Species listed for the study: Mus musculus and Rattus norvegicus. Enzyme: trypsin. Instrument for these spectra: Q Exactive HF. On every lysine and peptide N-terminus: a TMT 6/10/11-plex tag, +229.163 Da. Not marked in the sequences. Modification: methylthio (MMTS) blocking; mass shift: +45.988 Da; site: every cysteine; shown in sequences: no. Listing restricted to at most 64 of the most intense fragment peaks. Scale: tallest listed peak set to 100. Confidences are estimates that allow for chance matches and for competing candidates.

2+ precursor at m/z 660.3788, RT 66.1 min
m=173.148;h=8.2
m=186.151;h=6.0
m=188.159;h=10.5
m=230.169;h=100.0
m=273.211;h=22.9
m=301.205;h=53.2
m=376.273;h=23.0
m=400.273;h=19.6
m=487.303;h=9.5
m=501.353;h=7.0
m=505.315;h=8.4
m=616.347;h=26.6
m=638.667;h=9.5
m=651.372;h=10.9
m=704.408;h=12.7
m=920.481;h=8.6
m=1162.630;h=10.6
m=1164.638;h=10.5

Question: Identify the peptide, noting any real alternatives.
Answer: AVSEAQEK 99%

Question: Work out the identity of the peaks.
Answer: tag ion 230.169, a1 273.211, b1 301.205, y1 376.273, b2 400.273, b3 487.303, y2 505.315, b4 616.347, p-H2O^2+ 651.372, y4 704.408, y6 920.481

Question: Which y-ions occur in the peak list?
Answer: y1, y2, y4 and y6.

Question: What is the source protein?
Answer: Serine/threonine-protein kinase N1 (Pkn1, P70268, Mus musculus), residues 252 to 259 (not unique: other genes encoding it, 1).